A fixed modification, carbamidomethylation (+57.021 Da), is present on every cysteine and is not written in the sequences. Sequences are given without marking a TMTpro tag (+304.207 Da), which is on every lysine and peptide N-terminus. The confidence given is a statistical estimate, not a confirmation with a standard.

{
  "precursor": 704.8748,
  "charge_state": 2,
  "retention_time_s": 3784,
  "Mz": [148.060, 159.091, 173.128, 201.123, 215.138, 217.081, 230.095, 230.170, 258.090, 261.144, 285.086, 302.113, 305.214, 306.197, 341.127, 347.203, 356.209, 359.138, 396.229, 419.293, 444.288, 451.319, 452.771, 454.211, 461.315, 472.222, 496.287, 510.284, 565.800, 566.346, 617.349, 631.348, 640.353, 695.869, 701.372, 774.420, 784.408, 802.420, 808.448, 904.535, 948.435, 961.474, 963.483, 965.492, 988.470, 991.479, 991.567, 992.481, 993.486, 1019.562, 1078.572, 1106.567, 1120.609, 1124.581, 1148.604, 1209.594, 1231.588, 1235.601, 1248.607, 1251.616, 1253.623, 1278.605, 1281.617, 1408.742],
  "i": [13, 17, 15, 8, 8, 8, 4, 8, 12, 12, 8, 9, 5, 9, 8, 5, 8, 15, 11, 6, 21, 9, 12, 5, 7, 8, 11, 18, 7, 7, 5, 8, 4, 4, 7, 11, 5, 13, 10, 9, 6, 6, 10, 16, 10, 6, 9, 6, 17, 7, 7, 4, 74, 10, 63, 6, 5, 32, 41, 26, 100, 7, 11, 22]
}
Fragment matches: y1 (148.060); y2 (261.144); whole tag (305.214); b1 (461.315); b6²⁺ (510.284); b7-H2O²⁺ (565.800); b8²⁺ (631.348); p-H2O²⁺ (695.869); b3-NH3 (701.372); b4-NH3 (802.420); y8 (948.435); a6 (991.567); b6 (1019.562); a7 (1120.609); b7 (1148.604); p (1408.742)
First choice: RPCTLSELE
Chance of being right: 98%
Formula: C53[13C]7H102N14[15N]2O20S; Theoretical neutral mass: 1407.7353 Da; Mass error: -0.1 ppm; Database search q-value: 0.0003; Measured neutral mass: 1407.735 Da; Order taken from the database: P2-S6

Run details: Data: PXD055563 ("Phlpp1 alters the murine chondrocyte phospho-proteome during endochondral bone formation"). Sample species: Mus musculus. The sample: material: chondrocytes; extract: total protein (unenriched); fraction: 06. Peptides were produced with trypsin as the protease. Instrument used: Orbitrap Fusion Lumos.